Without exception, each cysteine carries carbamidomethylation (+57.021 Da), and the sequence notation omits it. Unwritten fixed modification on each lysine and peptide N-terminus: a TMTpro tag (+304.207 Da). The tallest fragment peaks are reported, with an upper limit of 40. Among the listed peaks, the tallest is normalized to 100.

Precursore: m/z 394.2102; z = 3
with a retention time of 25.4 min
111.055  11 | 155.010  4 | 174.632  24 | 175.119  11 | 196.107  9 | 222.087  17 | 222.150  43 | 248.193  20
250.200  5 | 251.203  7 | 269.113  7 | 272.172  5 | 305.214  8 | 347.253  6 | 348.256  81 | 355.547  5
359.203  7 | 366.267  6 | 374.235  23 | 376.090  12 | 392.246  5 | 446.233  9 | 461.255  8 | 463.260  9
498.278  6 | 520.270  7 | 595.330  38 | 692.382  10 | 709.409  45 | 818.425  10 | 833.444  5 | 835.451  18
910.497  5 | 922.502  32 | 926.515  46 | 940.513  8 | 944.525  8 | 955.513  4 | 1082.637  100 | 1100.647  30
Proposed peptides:
  S(+79.97)PPRSPR, probability 99%
Mods: phosphorylation on S1; Molecular formula: C41[13C]7H83N14[15N]2O16P; Calculated monoisotopic mass: 1179.6086 Da; Matched intensity: 20%; Backbone bonds with an ion: 4 of 6; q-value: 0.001; Order not fixed by the main ion series: P2-R4
Peak identities: y_6 709.41, y_5-NH3 595.33, y_1 175.12, y_6-NH3 692.38, b_5-H2O²⁺ 446.23, tag ion 305.21, y_3 359.20, y_4-NH3 498.28, y_2 272.17

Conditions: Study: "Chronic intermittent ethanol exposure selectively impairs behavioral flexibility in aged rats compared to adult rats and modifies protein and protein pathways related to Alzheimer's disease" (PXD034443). The sample was taken from Rattus norvegicus. The proteins had been digested by trypsin. Instrument = Q Exactive HF.